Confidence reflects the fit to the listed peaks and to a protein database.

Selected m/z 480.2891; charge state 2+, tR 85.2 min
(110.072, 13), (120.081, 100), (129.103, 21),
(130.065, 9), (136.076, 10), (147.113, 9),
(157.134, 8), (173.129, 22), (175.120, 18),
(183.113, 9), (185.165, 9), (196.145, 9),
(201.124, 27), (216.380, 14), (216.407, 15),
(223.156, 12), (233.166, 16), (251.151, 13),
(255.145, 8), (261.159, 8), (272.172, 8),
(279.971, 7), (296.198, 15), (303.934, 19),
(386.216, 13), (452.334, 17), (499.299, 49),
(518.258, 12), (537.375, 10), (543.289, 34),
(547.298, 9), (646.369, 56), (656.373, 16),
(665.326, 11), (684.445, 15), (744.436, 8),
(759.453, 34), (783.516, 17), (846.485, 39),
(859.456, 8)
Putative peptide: LSLFLNPR (99%)
Mods: none
Chemical formula: C45H74N12O11
Theoretical neutral mass: 958.5600 Da
Bonds covered: 7 of 7
Source protein: Myeloid differentiation primary response protein MyD88 (Myd88, P22366)
Species: Mus musculus
Measured neutral mass: 958.564 Da
Order not fixed by the main ion series: none
Peak assignments: immonium F 120.081 | a(2) 173.129 | y(1) 175.120 | b(2)-H2O 183.113 | b(2) 201.124 | int LF-CO 233.166 | y(2)-NH3 255.145 | int LF 261.159 | y(2) 272.172 | b(3)-H2O 296.198 | y(3) 386.216 | y(4) 499.299 | y(5) 646.369 | y(6) 759.453 | y(7) 846.485

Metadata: Sample origin: Mus musculus. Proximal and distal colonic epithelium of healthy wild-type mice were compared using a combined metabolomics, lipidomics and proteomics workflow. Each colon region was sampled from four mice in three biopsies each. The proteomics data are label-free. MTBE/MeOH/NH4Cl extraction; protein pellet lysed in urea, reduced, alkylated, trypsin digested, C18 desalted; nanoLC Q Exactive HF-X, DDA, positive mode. Conditions of this sample: genotype: wild type; health: healthy. The protease here was trypsin. Instrument: Q Exactive HF-X, HCD.